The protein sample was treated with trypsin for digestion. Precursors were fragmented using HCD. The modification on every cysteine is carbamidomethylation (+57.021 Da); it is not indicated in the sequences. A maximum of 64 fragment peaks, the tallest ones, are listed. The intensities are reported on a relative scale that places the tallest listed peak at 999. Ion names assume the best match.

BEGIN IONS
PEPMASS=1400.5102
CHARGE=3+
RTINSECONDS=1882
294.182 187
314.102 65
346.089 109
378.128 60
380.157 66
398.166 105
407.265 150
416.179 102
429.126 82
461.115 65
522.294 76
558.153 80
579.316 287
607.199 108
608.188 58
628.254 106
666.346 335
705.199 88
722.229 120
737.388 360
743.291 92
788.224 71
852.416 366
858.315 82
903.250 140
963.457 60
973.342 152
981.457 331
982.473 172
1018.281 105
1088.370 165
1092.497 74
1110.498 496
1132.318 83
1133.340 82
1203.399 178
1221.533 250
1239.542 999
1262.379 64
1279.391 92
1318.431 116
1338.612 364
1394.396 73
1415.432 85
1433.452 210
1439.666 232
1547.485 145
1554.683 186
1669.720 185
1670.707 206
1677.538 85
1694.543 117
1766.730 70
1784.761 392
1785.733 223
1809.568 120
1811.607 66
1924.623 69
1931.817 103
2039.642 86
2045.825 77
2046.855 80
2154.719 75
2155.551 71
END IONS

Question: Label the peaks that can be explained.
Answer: 294.182 [y2+] | 407.265 [y3+] | 522.294 [y4+] | 579.316 [y5+] | 666.346 [y6+] | 737.388 [y7+] | 852.416 [y8+] | 981.457 [y9+] | 1110.498 [y10+] | 1239.542 [y11+] | 1338.612 [y12+] | 1439.666 [y13+] | 1554.683 [y14+] | 1669.720 [y15+] | 1784.761 [y16+] | 1931.817 [y17+] | 2045.825 [y18+] | 416.179 [b4+] | 628.254 [b6+] | 743.291 [b7+] | 858.315 [b8+] | 973.342 [b9+] | 1088.370 [b10+] | 1203.399 [b11+] | 1318.431 [b12+] | 1433.452 [b13+] | 1547.485 [b14+] | 1694.543 [b15+] | 1809.568 [b16+] | 1924.623 [b17+] | 2039.642 [b18+] | 963.457 [y9-H2O+] | 1092.497 [y10-H2O+] | 1221.533 [y11-H2O+] | 1766.730 [y16-H2O+] | 398.166 [b4-H2O+] | 1415.432 [b13-H2O+] | 1677.538 [b15-NH3+] | 346.089 [int. DDD] | 378.128 [int. FDD] | 461.115 [int. DDDD]

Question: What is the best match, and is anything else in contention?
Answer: DDGKPDDDDDDDDNFDDDDNFDDDTVEEEDASGDLFK 99%

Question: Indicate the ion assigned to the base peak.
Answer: m/z 1239.542, ion y11+, the last 11 residues (EEEDASGDLFK), charge 1+.

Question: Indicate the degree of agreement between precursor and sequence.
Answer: The calculated m/z is 1400.5060, so the error is +3.0 ppm.

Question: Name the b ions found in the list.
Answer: b4, b6, b7, b8, b9, b10, b11, b12, b13, b14, b15, b16, b17 and b18.